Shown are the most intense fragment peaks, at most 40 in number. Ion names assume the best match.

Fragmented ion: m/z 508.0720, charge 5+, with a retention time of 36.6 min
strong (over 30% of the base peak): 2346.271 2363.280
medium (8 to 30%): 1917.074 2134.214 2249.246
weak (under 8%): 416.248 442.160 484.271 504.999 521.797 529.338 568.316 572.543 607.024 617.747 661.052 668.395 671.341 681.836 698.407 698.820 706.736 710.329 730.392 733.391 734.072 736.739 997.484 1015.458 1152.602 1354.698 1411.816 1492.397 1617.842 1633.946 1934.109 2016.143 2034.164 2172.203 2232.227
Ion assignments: y4 (529.338), b11-NH3 2+ (671.341), y15-NH3 (1917.074), y15 (1934.109), y16-NH3 (2016.143), y17 (2134.214), y18-NH3 (2232.227), y18 (2249.246), y19-NH3 (2346.271), y19 (2363.280)
ID: (+42.01)-MNDTVTIRTRKFMTNRLLQR
Confidence: probable, 90%
Elemental formula: C107H186N36O31S2
Precursor error: -11.4 ppm
Bond coverage: 5 of 19
Source protein: Small ribosomal subunit protein eS24 (RPS24, P62847)
Residues: 1-20
Organism: Homo sapiens
Order not shown by the fragments: T4-V5, T6-R16, L17-R20

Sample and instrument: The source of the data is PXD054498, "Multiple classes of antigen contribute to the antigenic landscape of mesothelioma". The sample was taken from Homo sapiens. Sample conditions: material: pleural effusion cells; clinical group: epithelioid malignant pleural mesothelioma; extract: HLA class I peptides (W6/32 immunoprecipitation). Enzyme: none (no digestion step). Recorded on Bruker Daltonics timsTOF series.